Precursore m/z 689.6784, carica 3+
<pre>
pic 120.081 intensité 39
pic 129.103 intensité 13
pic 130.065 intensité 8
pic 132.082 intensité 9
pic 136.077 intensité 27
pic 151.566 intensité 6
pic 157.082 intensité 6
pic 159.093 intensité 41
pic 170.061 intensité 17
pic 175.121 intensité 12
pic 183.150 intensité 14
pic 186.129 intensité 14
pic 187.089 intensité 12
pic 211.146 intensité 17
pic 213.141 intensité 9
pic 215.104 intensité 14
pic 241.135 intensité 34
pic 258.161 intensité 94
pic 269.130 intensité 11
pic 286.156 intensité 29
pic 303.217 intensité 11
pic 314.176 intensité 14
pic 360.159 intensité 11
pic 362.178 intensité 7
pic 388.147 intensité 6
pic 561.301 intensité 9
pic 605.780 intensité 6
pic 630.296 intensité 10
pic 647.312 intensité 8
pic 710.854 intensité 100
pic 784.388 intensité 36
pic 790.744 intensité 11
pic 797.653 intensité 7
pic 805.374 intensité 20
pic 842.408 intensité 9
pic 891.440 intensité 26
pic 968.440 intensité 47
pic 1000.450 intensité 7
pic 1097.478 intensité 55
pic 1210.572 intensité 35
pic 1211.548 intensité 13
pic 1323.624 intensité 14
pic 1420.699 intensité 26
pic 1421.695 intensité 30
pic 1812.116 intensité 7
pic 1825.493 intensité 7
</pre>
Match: WVVDFPLLEYDEEEKR - 99%
Chemical formula: C96H139N21O30; Calculated monoisotopic mass: 2065.9997 Da; Bonds covered: 11 of 15; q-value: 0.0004; Precursor neutral mass: 2066.013 Da; Order taken from the database: W1-V2, V3-D4, D11-E12
Labelled peaks:
<pre>
pic 120.081 intensité 39 = immonium F
pic 129.103 intensité 13 = ?
pic 130.065 intensité 8 = ?
pic 132.082 intensité 9 = ?
pic 136.077 intensité 27 = immonium Y
pic 151.566 intensité 6 = ?
pic 157.082 intensité 6 = ?
pic 159.093 intensité 41 = immonium W
pic 170.061 intensité 17 = ?
pic 175.121 intensité 12 = y(1)
pic 183.150 intensité 14 = PL-CO internal
pic 186.129 intensité 14 = ?
pic 187.089 intensité 12 = ?
pic 211.146 intensité 17 = PL internal
pic 213.141 intensité 9 = ?
pic 215.104 intensité 14 = VD internal
pic 241.135 intensité 34 = ?
pic 258.161 intensité 94 = a(2)
pic 269.130 intensité 11 = ?
pic 286.156 intensité 29 = b(2)
pic 303.217 intensité 11 = y(2)
pic 314.176 intensité 14 = ?
pic 360.159 intensité 11 = DFP internal
pic 362.178 intensité 7 = ?
pic 388.147 intensité 6 = ?
pic 561.301 intensité 9 = y(4)
pic 605.780 intensité 6 = y(9)²⁺
pic 630.296 intensité 10 = ?
pic 647.312 intensité 8 = b(5)
pic 710.854 intensité 100 = y(11)²⁺
pic 784.388 intensité 36 = y(12)²⁺
pic 790.744 intensité 11 = ?
pic 797.653 intensité 7 = ?
pic 805.374 intensité 20 = y(6)
pic 842.408 intensité 9 = ?
pic 891.440 intensité 26 = y(14)²⁺
pic 968.440 intensité 47 = y(7)
pic 1000.450 intensité 7 = ?
pic 1097.478 intensité 55 = y(8)
pic 1210.572 intensité 35 = y(9)
pic 1211.548 intensité 13 = ?
pic 1323.624 intensité 14 = y(10)
pic 1420.699 intensité 26 = y(11)
pic 1421.695 intensité 30 = y(11) 13C
pic 1812.116 intensité 7 = ?
pic 1825.493 intensité 7 = ?
</pre>

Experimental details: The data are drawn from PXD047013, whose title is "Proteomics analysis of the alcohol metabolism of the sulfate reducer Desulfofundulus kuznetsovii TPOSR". Organism: Desulfofundulus sp. TPOSR. Recorded for this sample: strain: TPOSR (DSM 110707); genome: GCF_011393055.1; material: cells; treatment: methanol (20 mM) as electron donor; time: mid-exponential phase. The sample was digested using trypsin. Fragmentation was carried out by HCD, with Orbitrap Exploris 480 as the instrument.